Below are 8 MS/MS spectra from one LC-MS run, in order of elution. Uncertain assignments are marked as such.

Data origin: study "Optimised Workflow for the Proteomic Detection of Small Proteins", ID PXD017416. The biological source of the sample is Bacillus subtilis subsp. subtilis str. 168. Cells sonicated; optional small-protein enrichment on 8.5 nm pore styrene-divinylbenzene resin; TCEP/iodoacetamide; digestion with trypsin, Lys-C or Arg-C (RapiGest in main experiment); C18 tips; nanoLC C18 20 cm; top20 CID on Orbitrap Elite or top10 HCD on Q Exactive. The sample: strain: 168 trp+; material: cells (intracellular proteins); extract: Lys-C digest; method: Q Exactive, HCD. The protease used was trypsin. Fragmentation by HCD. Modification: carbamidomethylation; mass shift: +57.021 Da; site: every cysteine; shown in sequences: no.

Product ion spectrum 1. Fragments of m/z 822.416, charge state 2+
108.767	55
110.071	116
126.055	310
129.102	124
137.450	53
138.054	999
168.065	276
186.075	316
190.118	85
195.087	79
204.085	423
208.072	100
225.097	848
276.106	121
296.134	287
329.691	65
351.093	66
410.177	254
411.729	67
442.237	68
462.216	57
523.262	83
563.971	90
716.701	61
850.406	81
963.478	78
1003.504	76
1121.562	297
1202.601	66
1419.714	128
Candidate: SHANIGTIGHVDHGKT - 90%
Calculated mass: 1642.8176 Da
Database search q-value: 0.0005
Protein match: Elongation factor Tu (tuf, P33166)
Taxon: Bacillus subtilis
Stretches of unproven order: S1-H2, G6-I8, G9-D12, H13-T16
Fragment assignments: y4 at 442.237, y8 at 850.406, y11 at 1121.562, y14 at 1419.714, b2 at 225.097, b3 at 296.134, b4 at 410.177, b5 at 523.262, b12 at 1202.601, H immonium at 110.071

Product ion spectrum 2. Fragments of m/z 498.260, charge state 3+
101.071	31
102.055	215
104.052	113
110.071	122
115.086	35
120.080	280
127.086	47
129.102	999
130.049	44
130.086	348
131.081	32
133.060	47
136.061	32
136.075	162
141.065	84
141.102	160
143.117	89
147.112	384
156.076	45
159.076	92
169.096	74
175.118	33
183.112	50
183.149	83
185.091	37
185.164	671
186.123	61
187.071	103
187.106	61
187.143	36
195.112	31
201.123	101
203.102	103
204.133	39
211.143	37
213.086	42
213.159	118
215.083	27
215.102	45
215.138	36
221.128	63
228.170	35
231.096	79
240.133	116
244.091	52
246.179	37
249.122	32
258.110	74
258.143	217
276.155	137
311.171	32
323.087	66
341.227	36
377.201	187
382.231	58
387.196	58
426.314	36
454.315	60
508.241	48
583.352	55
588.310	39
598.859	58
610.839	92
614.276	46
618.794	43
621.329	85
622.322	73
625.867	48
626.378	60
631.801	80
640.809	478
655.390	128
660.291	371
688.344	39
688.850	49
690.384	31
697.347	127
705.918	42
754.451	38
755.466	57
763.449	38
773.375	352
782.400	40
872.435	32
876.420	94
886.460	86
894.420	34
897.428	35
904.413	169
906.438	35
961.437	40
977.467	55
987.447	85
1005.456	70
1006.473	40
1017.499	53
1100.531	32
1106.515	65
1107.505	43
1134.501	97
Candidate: VITERSADLMTEK - 99%
Calculated mass: 1491.7603 Da
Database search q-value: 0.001
Protein match: Large ribosomal subunit protein uL23 (rplW, P42924)
Taxon: Bacillus subtilis
Stretches of unproven order: T3-R5, S6-D8
Fragment assignments: y1 at 147.112, y2 at 276.155, y3 at 377.201, y4 at 508.241, y5 at 621.329, y8 at 894.420, y11(2+) at 640.809, y12(2+) at 697.347, b2 at 213.159, b8 at 872.435, y1-H2O at 129.102, y1-NH3 at 130.086, y2-H2O at 258.143, y11-H2O(2+) at 631.801, y12-H2O(2+) at 688.344, a2 at 185.164, internal TER at 387.196, E immonium at 102.055, M immonium at 104.052, y12-H2O(2+)+i at 688.850

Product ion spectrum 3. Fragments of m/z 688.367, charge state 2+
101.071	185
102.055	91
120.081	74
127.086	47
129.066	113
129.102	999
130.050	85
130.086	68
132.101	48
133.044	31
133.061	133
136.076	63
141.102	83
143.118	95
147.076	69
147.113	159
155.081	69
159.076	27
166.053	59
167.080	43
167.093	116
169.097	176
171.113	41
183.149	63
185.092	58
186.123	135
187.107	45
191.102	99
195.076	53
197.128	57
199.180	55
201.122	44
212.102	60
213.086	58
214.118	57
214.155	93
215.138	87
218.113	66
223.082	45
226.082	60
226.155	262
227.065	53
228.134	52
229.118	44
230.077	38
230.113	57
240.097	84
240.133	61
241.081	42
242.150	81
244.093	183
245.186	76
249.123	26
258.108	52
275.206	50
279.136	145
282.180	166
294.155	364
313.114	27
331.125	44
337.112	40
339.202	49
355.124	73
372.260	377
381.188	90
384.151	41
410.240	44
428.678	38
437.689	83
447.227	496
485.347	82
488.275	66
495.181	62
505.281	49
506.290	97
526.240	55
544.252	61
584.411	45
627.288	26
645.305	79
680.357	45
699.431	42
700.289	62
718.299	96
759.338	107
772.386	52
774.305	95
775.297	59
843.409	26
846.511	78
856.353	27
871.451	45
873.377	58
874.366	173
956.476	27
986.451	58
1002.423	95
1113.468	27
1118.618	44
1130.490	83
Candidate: QENGTFDVLPKK - 99%
Calculated mass: 1374.7143 Da
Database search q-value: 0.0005
Protein match: Small ribosomal subunit protein uS2 (rpsB, P21464)
Taxon: Bacillus subtilis
Stretches of unproven order: Q1-E2, N3-T5
Fragment assignments: y1 at 147.113, y2 at 275.206, y3 at 372.260, y4 at 485.347, y5 at 584.411, y6 at 699.431, y7 at 846.511, y10 at 1118.618, b2 at 258.108, y1-H2O at 129.102, y1-NH3 at 130.086, b2-H2O at 240.097, b2-NH3 at 241.081, b3-NH3 at 355.124, b7-H2O at 774.305, b7-NH3 at 775.297, b8-H2O at 873.377, b8-NH3 at 874.366, b9-H2O at 986.451, a1 at 101.071, a2 at 230.113, E immonium at 102.055, F immonium at 120.081

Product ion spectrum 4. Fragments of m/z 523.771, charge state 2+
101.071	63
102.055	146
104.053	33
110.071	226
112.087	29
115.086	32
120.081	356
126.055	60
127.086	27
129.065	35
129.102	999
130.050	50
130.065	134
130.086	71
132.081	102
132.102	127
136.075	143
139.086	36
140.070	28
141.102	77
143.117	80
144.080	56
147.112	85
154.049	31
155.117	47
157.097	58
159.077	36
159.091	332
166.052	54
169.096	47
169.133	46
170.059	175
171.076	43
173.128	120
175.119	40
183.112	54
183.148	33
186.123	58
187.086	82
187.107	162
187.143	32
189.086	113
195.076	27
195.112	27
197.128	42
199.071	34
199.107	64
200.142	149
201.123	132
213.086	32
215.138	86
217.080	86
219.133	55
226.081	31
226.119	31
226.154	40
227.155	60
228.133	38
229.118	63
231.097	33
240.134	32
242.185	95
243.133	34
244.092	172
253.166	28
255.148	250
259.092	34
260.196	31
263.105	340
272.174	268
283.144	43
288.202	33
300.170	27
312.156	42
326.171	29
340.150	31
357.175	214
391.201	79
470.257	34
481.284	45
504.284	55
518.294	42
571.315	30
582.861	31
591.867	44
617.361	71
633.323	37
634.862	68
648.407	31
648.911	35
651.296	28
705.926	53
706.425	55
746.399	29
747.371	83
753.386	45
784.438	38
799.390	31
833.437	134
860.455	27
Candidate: WLNELKPM(+15.99) - 95%
Calculated mass: 1045.5267 Da
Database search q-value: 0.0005
Protein match: Protein AroA(G) (aroA, P39912)
Taxon: Bacillus subtilis
Stretches of unproven order: none
Fragment assignments: y1 at 166.052, y2 at 263.105, y3 at 391.201, y4 at 504.284, y5 at 633.323, y6 at 747.371, y7 at 860.455, b2 at 300.170, b6 at 784.438, y2-CH4SO at 199.107, a2 at 272.174, E immonium at 102.055, M immonium at 104.053, W immonium at 159.091

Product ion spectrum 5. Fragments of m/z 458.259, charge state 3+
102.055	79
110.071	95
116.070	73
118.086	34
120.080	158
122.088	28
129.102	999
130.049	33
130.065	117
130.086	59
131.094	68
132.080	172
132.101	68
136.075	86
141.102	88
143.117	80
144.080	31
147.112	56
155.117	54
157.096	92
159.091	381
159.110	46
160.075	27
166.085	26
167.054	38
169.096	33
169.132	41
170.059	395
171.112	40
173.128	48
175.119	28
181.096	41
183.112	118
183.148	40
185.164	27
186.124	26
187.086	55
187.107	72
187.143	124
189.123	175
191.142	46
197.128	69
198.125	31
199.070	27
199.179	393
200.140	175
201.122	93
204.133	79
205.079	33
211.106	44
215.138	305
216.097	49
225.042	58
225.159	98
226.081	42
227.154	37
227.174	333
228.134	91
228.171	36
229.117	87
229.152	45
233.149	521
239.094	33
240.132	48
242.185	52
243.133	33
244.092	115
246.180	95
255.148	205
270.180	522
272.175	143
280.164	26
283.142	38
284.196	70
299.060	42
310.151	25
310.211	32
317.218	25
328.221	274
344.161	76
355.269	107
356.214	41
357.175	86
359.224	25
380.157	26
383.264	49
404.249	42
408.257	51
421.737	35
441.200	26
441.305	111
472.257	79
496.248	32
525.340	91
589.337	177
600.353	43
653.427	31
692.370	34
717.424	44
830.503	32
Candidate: WLNELKPM(+15.99)VKV - 65%
Fragment assignments: y1 at 118.086, y2 at 246.180, y3(2+) at 173.128, y5 at 589.337, y6 at 717.424, y6(2+) at 359.224, y7 at 830.503, y2-H2O at 228.171, y2-NH3 at 229.152, y3-NH3 at 328.221, y5-CH4SO at 525.340, a2 at 272.175, E immonium at 102.055, W immonium at 159.091

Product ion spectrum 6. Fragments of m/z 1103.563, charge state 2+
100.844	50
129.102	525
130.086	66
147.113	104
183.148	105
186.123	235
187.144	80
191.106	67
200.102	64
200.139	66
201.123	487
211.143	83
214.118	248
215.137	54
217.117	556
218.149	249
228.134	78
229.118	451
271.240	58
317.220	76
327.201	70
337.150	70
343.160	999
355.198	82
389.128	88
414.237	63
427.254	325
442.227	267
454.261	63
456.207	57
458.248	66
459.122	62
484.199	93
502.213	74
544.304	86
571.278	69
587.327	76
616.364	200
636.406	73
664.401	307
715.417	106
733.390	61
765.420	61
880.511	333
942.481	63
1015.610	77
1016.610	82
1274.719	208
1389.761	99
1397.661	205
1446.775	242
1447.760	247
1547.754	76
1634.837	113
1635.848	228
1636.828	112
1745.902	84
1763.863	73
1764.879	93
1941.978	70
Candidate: DLNVESTGDTSAATKVGELVAK with an M+1 precursor - 99%
Calculated mass: 2204.1172 Da
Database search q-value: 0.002
Protein match: Large ribosomal subunit protein uL18 (rplR, P46899)
Taxon: Bacillus subtilis
Stretches of unproven order: D1-L2, S6-T7, T10-A12, A13-V16, G17-L19
Fragment assignments: y1 at 147.113, y2 at 218.149, y3 at 317.220, y6 at 616.364, y10 at 1015.610, y13 at 1274.719, y14 at 1389.761, y15 at 1446.775, y17 at 1634.837, b2 at 229.118, b3 at 343.160, b4 at 442.227, b5 at 571.278, y1-H2O at 129.102, y1-NH3 at 130.086, y2-H2O at 200.139, y16-H2O(2+) at 765.420, y18-H2O at 1745.902, a2 at 201.123, a4 at 414.237, internal NV-CO at 186.123, internal NV at 214.118, internal LN at 228.134, internal LNV at 327.201, y10+i at 1016.610, y17+i at 1635.848

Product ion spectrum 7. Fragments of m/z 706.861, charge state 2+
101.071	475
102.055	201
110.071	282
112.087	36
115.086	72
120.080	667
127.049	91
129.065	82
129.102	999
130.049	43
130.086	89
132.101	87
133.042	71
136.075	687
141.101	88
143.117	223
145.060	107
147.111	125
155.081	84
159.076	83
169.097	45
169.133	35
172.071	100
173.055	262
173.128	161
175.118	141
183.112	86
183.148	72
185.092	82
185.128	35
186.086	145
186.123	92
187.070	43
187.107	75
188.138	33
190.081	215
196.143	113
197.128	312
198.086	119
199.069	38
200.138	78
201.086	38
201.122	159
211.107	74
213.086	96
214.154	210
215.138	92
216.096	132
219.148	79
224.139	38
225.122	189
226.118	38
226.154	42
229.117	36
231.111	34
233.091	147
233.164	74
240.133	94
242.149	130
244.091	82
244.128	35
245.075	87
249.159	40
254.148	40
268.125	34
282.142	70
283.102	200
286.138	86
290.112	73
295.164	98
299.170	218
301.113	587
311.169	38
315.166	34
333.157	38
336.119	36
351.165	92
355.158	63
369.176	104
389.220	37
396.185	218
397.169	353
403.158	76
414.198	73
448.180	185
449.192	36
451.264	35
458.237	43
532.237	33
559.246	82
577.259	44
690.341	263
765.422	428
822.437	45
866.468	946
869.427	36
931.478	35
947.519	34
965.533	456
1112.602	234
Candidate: DGQFVTGGSILYR - 99%
Calculated mass: 1411.7096 Da
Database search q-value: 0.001
Protein match: Large ribosomal subunit protein bL27 (rpmA, P05657)
Taxon: Bacillus subtilis
Stretches of unproven order: D1-G2, G7-I10, L11-Y12
Fragment assignments: y1 at 175.118, y3 at 451.264, y7 at 765.422, y8 at 866.468, y9 at 965.533, y10 at 1112.602, b2 at 173.055, b3 at 301.113, b4 at 448.180, y9-H2O at 947.519, b3-H2O at 283.102, a2 at 145.060, internal TGG-H2O at 198.086, internal TGG at 216.096, internal VTGG at 315.166, internal GQF at 333.157, Q immonium at 101.071, R-NH3 immonium at 112.087, F immonium at 120.080, Y immonium at 136.075

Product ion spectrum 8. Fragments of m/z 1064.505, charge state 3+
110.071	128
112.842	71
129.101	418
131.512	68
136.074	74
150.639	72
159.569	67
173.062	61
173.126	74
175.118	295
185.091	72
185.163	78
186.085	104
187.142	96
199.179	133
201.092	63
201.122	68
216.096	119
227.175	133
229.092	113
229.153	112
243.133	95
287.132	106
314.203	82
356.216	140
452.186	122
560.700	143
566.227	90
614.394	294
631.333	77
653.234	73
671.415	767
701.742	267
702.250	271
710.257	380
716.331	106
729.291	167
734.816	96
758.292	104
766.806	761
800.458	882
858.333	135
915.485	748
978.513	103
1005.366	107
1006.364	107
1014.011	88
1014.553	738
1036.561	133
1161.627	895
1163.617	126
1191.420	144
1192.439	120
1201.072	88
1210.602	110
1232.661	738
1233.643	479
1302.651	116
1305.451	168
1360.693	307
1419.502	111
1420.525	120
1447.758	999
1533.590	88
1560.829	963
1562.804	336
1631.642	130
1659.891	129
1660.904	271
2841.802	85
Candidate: NAEHNYEM(+15.99)DANNLVISQAFVDEGPTLKR - 99%
Calculated mass: 3190.4989 Da
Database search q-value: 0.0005
Protein match: Large ribosomal subunit protein uL22 (rplV, P42060)
Taxon: Bacillus subtilis
Stretches of unproven order: N1-A2, E3-H4, S16-Q17, P24-K27
Fragment assignments: y1 at 175.118, y5 at 614.394, y6 at 671.415, y7 at 800.458, y8 at 915.485, y9 at 1014.553, y10 at 1161.627, y11 at 1232.661, y13 at 1447.758, y14 at 1560.829, y15 at 1659.891, y19(2+) at 1036.561, b2 at 186.085, b4 at 452.186, b5 at 566.227, b6 at 729.291, b7 at 858.333, b8 at 1005.366, b9(2+) at 560.700, b10 at 1191.420, b11(2+) at 653.234, b12 at 1419.502, b12(2+) at 710.257, b13(2+) at 766.806, b14 at 1631.642, b12-NH3(2+) at 701.742, b13-NH3(2+) at 758.292, a3 at 287.132, internal IS-CO at 173.126, internal IS at 201.122, internal SQ at 216.096, internal NN at 229.092, H immonium at 110.071, Y immonium at 136.074, b12-NH3(2+)+i at 702.250, b8+i at 1006.364